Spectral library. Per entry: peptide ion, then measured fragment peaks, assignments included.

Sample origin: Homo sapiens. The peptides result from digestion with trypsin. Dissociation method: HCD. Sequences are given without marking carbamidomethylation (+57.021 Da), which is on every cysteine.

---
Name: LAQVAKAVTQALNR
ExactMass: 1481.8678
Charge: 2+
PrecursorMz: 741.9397
peak_list:
- [102.055, 4]
- [110.071, 10]
- [112.087, 4, "immonium R-NH3"]
- [120.081, 7]
- [129.102, 62]
- [136.076, 7]
- [143.118, 4, "internal-VA-CO"]
- [147.113, 6]
- [157.133, 12, "a2"]
- [159.092, 4]
- [171.113, 4, "internal-VA"]
- [175.119, 20, "y1"]
- [183.112, 7]
- [183.149, 5]
- [185.128, 25, "b2"]
- [186.087, 5]
- [188.048, 5]
- [198.033, 11]
- [200.103, 17, "internal-AQ"]
- [200.139, 26, "internal-AK"]
- [202.154, 5]
- [211.143, 5]
- [216.043, 15]
- [228.134, 13, "internal-QV"]
- [272.135, 4, "y2-NH3"]
- [284.197, 4]
- [285.193, 4, "a3"]
- [289.160, 6, "y2"]
- [299.062, 7]
- [299.172, 21, "internal-AQV"]
- [313.186, 98, "b3"]
- [316.113, 14]
- [355.233, 4]
- [367.233, 5]
- [370.208, 9, "internal-AQVA"]
- [384.264, 10]
- [387.150, 8]
- [412.255, 22, "b4"]
- [438.272, 5]
- [455.299, 6, "a5"]
- [473.284, 7, "y4"]
- [483.292, 10, "b5"]
- [500.799, 10, "y9++"]
- [536.315, 9, "y10++"]
- [585.848, 10, "y11++"]
- [601.342, 7, "y5"]
- [640.875, 14, "y12-H2O++"]
- [641.368, 17, "y12-NH3++"]
- [649.882, 10, "y12++"]
- [682.425, 12, "b7"]
- [685.399, 17, "y13++"]
- [702.388, 36, "y6"]
- [733.431, 5, "p-NH3++"]
- [749.382, 6]
- [781.491, 4, "b8"]
- [801.456, 45, "y7"]
- [872.493, 100, "y8"]
- [954.414, 5]
- [981.472, 7]
- [1000.587, 66, "y9"]
- [1054.600, 5, "y10-NH3"]
- [1071.625, 91, "y10"]
- [1170.692, 28, "y11"]
- [1298.749, 5, "y12"]
Reliability: secure

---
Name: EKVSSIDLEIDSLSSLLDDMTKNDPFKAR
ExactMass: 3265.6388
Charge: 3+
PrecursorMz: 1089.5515
peak_list:
- [226.118, 5]
- [229.118, 5, "internal-ID"]
- [240.134, 40, "b2-H2O"]
- [244.092, 6]
- [244.129, 9]
- [244.165, 7]
- [246.156, 6, "y2"]
- [256.165, 6]
- [258.145, 13, "b2"]
- [261.090, 9]
- [272.124, 8]
- [301.187, 12]
- [316.151, 5, "internal-SID"]
- [321.192, 7]
- [339.165, 7]
- [339.202, 10, "b3-H2O"]
- [357.213, 28, "b3"]
- [358.165, 7]
- [375.133, 6]
- [403.165, 9]
- [430.231, 9]
- [444.245, 5, "b4"]
- [532.206, 6]
- [540.266, 6]
- [618.372, 100, "y5"]
- [645.313, 5]
- [662.332, 5]
- [733.404, 7, "y6"]
- [741.378, 5, "b7-H2O"]
- [759.384, 5, "b7"]
- [847.445, 16, "y7"]
- [971.424, 5]
- [975.531, 8, "y8"]
- [976.510, 5]
- [1001.519, 5, "b9"]
- [1019.514, 9, "y18++"]
- [1076.580, 11, "y9"]
- [1077.023, 6, "y19++"]
- [1077.543, 14]
- [1133.563, 9, "y20++"]
- [1162.059, 7]
- [1187.519, 6]
- [1189.586, 5, "y21-NH3++"]
- [1198.093, 8, "y21++"]
- [1200.591, 5]
- [1207.622, 11, "y10"]
- [1237.571, 6]
- [1254.640, 8, "y22++"]
- [1312.156, 15, "y23++"]
- [1322.655, 14, "y11"]
- [1349.701, 10]
- [1368.685, 7, "y24++"]
- [1412.715, 10, "b13-NH3"]
- [1437.688, 20, "y12"]
- [1455.722, 13, "y26++"]
- [1505.323, 6]
- [1505.763, 13]
- [1506.223, 9]
- [1550.759, 13, "y13"]
- [1663.842, 6, "y14"]
- [1733.870, 7, "y15-NH3"]
- [1750.857, 7, "y15"]
- [1751.885, 6]
- [1837.910, 13, "y16"]
Reliability: secure

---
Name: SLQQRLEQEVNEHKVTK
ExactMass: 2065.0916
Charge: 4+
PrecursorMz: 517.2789
peak_list:
- [146.063, 8]
- [147.113, 16, "y1"]
- [169.097, 7]
- [169.133, 5]
- [173.128, 100, "a2"]
- [174.058, 2]
- [175.119, 7]
- [183.113, 4, "b2-H2O"]
- [183.149, 5]
- [201.123, 18, "b2"]
- [205.100, 2]
- [226.118, 4]
- [230.149, 4, "y2-H2O"]
- [234.144, 5]
- [240.098, 6]
- [240.134, 4]
- [242.149, 4, "internal-LQ"]
- [244.129, 4]
- [248.160, 10, "y2"]
- [251.153, 5]
- [266.161, 5, "internal-HK"]
- [268.166, 4]
- [333.213, 4]
- [347.227, 7, "y3"]
- [396.199, 5]
- [428.240, 6, "b7++"]
- [435.257, 4]
- [447.723, 6]
- [475.321, 4, "y4"]
- [477.769, 5, "y8++"]
- [489.187, 4]
- [501.303, 12]
- [509.285, 5]
- [535.324, 7]
- [579.982, 4, "y14+++"]
- [580.312, 5, "y14+++ M+1"]
- [588.333, 5]
- [608.317, 6]
- [610.991, 2]
- [611.316, 4]
- [612.384, 7, "y5"]
- [616.659, 6]
- [616.991, 8]
- [622.664, 5, "y15+++"]
- [631.318, 7]
- [634.391, 12]
- [638.324, 8]
- [652.403, 4]
- [655.350, 10]
- [689.382, 19]
- [689.875, 2]
- [696.349, 4]
- [741.425, 5, "y6"]
- [751.870, 4]
- [760.378, 4]
- [766.379, 5]
- [783.409, 5]
- [784.393, 8]
- [801.404, 5]
- [855.469, 12, "b7"]
- [895.422, 4]
- [896.439, 2]
- [902.533, 5]
- [912.452, 9]
Reliability: secure